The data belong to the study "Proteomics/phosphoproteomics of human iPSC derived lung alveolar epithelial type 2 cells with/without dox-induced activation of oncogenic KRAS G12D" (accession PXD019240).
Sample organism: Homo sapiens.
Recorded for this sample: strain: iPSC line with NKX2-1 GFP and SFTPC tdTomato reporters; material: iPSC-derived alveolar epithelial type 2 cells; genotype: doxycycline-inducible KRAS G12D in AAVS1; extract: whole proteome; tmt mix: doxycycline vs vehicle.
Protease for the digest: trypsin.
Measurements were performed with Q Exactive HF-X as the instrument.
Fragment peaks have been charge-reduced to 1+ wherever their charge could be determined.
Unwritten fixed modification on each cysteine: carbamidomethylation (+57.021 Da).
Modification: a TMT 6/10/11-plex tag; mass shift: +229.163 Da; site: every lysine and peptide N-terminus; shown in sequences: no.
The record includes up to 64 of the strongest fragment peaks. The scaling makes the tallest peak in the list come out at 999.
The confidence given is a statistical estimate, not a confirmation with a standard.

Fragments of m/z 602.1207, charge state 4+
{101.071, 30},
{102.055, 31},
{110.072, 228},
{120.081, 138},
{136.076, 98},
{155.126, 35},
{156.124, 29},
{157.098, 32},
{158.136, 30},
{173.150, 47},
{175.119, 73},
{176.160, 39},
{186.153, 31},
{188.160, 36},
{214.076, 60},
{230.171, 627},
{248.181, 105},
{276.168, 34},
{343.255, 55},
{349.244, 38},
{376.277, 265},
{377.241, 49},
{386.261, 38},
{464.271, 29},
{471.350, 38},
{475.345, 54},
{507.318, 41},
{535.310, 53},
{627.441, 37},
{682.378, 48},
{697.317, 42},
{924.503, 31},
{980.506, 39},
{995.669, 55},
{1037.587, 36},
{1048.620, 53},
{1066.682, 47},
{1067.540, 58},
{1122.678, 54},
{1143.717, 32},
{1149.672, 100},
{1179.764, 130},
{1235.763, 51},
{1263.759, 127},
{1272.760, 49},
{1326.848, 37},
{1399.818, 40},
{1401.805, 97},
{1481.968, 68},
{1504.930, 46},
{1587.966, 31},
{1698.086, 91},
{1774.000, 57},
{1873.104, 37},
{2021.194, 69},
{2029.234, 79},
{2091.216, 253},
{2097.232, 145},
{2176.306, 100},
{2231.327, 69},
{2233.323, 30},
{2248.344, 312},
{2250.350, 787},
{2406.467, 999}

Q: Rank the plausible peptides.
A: FSAFLEKEYKVK
Assignment confidence: high, 99%
Close rivals: n/a

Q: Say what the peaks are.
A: Imm-E = 102.06, Imm-F = 120.08, Imm-Y = 136.08, whole tag = 230.17, a1+ = 349.24, y1+ = 376.28, b1+ = 377.24, b2+ = 464.27, y2+ = 475.35, a3+ = 507.32, b3+ = 535.31, b4+ = 682.38, b6+ = 924.50, y4+ = 995.67, b7-H2O+ = 1263.76, y6+ = 1481.97, y11+ = 2029.23

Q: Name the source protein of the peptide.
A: Glycogen phosphorylase, brain form (PYGB, P11216), residues 546 to 557.